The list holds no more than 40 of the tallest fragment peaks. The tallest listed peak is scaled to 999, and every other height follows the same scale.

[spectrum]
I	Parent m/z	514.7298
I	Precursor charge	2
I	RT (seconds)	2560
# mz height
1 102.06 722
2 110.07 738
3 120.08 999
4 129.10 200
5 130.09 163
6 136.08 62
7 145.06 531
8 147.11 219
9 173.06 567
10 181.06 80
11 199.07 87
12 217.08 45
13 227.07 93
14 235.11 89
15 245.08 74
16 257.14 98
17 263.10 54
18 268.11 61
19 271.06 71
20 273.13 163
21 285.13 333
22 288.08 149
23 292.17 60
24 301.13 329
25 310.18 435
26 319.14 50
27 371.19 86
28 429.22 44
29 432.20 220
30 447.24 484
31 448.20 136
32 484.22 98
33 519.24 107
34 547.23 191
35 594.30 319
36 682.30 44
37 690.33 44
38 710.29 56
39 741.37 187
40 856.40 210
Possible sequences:
1) [+43.0058]-EDFFHYK | 99%
Elemental formula: C49H61N11O14 | Calculated mass: 1027.4399 Da | Bond coverage: 6 of 6 | From protein: Tubulointerstitial nephritis antigen (TINAG, Q9UJW2) | Residues: 382-388 | Measured neutral mass: 1027.445 Da | Order taken from the database: none
Labelled peaks: 120.08 -> imm(F) | 110.07 -> imm(H) | 102.06 -> imm(E) | 173.06 -> b1 | 145.06 -> a1 | 447.24 -> y3 | 310.18 -> y2 | 285.13 -> int(FH) | 301.13 -> int(HY) | 594.30 -> y4 | 432.20 -> int(FFH) | 147.11 -> y1 | 856.40 -> y6 | 129.10 -> y1-H2O | 547.23 -> int(DFFH) | 741.37 -> y5 | 273.13 -> int(HY-CO) | 130.09 -> y1-NH3 | 288.08 -> b2 | 448.20 -> int(FHY) | 257.14 -> int(FH-CO) | 235.11 -> int(DF-CO) | 371.19 -> y5++ | 136.08 -> imm(Y) | 292.17 -> y2-H2O | 263.10 -> int(DF) | 429.22 -> y3-H2O

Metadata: The sample analysed here came from Homo sapiens. Protease used: trypsin. Acquired with HCD fragmentation.